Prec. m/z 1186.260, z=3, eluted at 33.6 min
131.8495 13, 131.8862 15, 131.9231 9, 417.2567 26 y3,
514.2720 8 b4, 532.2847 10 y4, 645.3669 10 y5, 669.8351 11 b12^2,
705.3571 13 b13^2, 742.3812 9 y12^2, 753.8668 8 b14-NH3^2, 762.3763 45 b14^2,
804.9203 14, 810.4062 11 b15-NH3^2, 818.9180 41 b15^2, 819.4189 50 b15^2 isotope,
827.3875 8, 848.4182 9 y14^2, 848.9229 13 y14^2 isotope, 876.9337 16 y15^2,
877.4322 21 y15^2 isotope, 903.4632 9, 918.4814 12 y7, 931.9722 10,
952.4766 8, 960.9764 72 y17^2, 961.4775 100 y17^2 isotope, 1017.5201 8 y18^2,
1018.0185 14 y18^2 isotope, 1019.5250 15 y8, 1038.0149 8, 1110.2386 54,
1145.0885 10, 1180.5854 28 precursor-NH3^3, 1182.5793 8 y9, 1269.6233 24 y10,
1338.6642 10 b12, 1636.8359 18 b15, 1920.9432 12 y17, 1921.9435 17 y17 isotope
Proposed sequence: NDKRPEILGAEDANLPAGPDTISYTSWLDNRK, 0.90
Elemental formula: C154H242N44O53 | Explained intensity: 80% | Backbone bonds with an ion: 15 of 31 | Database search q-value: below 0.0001 | Source protein: Prepilin-type N-terminal cleavage/methylation domain-containing protein (Amuc_0563, B2UPC3) | Location: 122-153 | Protein's organism: Akkermansia muciniphila | Residues the ladder does not order: N1-R4, P5-D12, P16-A17, P19-D20, T21-I22, S26-W27, N30-K32

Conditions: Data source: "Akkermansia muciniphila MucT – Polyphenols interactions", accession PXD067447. Source organism: Akkermansia muciniphila ATCC BAA-835. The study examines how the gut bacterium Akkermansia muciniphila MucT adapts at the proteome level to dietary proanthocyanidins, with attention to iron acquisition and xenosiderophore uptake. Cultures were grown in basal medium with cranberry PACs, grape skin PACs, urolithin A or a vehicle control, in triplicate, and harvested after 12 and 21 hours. Experimental condition: strain: MucT (ATCC BAA-835); material: cells; medium: basal medium; treatment: vehicle control; time: 21 h. The protease here was trypsin. Peptides were fragmented with HCD and the spectra were recorded on Orbitrap Exploris 480.